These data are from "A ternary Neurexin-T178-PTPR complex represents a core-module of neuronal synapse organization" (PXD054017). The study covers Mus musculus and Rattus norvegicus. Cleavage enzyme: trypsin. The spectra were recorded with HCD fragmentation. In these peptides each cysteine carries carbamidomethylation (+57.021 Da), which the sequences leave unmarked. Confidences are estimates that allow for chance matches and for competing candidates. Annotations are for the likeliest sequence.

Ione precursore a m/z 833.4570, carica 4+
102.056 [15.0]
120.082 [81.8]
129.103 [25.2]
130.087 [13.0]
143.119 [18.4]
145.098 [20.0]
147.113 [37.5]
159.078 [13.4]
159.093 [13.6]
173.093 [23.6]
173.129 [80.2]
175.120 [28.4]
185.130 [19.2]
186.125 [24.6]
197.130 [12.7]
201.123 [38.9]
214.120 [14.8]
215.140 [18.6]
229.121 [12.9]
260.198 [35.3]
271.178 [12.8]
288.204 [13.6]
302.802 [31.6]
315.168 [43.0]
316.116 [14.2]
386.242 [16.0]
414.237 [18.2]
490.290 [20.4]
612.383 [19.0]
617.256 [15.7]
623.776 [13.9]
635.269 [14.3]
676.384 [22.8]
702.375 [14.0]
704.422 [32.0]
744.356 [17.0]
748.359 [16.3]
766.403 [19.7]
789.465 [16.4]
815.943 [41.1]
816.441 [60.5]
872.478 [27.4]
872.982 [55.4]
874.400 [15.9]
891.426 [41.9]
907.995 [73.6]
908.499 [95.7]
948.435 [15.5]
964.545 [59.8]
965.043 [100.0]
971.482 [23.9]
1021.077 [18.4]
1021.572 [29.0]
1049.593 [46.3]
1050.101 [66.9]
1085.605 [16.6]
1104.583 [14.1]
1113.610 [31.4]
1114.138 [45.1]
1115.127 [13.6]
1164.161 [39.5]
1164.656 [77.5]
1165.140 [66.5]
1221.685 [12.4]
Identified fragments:
* 147.11 = y1
* 260.20 = y2
* 490.29 = y4
* 704.42 = y6
* 766.40 = y13++
* 815.94 = y14++
* 872.48 = y15++
* 908.00 = y16++
* 964.55 = y17++
* 1021.08 = y18++
* 1049.59 = y19++
* 1113.61 = y21++
* 1164.16 = y22++
* 201.12 = b2
* 315.17 = b3
* 414.24 = b4
* 744.36 = b7
* 891.43 = b8
* 129.10 = y1-H2O
* 130.09 = y1-NH3
* 874.40 = b8-NH3
* 173.13 = a2
* 386.24 = a4
* 159.08 = int. TG
* 185.13 = int. LA
* 186.13 = int. NV-CO
* 197.13 = int. IT-H2O
* 214.12 = int. NV
* 215.14 = int. IT
* 229.12 = int. VE
* 102.06 = Imm-E
* 120.08 = Imm-F
* 816.44 = y14++ 13C
* 872.98 = y15++ 13C
* 908.50 = y16++ 13C
* 965.04 = y17++ 13C
* 1021.57 = y18++ 13C
* 1050.10 = y19++ 13C
* 1164.66 = y22++ 13C
Peptide candidates:
1) SLNVESNFITGAGILALVEALRENDTLTEIK [0.99]
Modified residues: none
Chemical formula: C146H244N38O50
Calculated mass: 3329.7719 Da
Share of listed intensity explained: 74%
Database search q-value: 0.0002
Organism: Rattus norvegicus
Neutral mass: 3329.799 Da
Order taken from the database: S1-L2, E5-N7, G11-A12, E19-D25, T26-L27, T28-E29